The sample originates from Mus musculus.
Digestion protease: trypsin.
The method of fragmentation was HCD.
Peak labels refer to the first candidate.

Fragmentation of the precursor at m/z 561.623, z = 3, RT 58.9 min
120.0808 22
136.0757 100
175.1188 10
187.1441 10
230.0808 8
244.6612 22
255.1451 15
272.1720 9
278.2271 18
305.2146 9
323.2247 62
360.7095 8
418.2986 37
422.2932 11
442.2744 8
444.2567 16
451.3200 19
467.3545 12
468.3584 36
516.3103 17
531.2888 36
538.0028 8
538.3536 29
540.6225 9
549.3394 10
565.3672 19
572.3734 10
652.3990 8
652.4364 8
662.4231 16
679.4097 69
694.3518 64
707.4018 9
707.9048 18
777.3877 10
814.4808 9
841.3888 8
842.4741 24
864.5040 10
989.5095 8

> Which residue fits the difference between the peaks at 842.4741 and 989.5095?
Gap 147.0354: methionine (M) with oxidation, residue mass 147.0354.

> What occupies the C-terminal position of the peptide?
Residue: arginine (R).

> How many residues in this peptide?
11 residues long.

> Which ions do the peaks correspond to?
175.1188 (y(1) +R), 272.1720 (y(2) +P), 444.2567 (y(4) +TA), 531.2888 (y(5) +S), 694.3518 (y(6) +Y), 841.3888 (y(7) +M(ox)), 418.2986 (b(1) +(tmtpro)-L), 565.3672 (b(2) +F), 679.4097 (b(3) +N), 842.4741 (b(4) +Y), 989.5095 (b(5) +M(ox)), 255.1451 (y(2)-NH3), 777.3877 (y(7)-CH4SO), 814.4808 (a(4)), 120.0808 (imm F), 136.0757 (imm Y), 305.2146 (cleaved tag)

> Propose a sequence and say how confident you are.
(tmtpro)-LFNYM(ox)YSTAPR
Certainty: 0.99